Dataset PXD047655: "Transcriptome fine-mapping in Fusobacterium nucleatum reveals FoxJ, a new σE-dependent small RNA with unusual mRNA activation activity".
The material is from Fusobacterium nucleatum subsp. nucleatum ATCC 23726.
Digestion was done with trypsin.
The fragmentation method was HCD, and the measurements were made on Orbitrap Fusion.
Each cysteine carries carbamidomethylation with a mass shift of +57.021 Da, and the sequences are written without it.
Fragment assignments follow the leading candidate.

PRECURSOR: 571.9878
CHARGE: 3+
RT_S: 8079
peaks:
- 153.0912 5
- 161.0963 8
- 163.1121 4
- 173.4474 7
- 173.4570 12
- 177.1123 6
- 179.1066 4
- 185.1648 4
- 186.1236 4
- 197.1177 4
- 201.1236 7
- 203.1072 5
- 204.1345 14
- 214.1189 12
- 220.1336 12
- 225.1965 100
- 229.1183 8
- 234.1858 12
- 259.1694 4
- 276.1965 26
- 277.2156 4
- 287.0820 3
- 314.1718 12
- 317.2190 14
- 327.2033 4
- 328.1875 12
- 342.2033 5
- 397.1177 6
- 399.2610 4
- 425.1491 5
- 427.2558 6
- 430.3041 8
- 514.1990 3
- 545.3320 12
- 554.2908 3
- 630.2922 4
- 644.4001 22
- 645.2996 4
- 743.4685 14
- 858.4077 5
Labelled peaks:
- a(2), 186.1236
- y(2), 204.1345
- b(2), 214.1189
- int(VVD), 314.1718
- y(3), 317.2190
- b(3), 327.2033
- int(DIV), 328.1875
- int(LDI), 342.2033
- int(DIVV), 427.2558
- y(4), 430.3041
- y(5), 545.3320
- b(6), 630.2922
- y(6), 644.4001
- y(7), 743.4685
- b(8), 858.4077
Hits:
1) VNLGDMLDIVVDIIGK: 99%
Intensity explained: 36% | Bonds covered: 10 of 15 | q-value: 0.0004 | Protein: GTPase Der (der, Q8RGV7) | Protein positions: 151-166 | Organism: Fusobacterium nucleatum | Observed mass: 1712.942 Da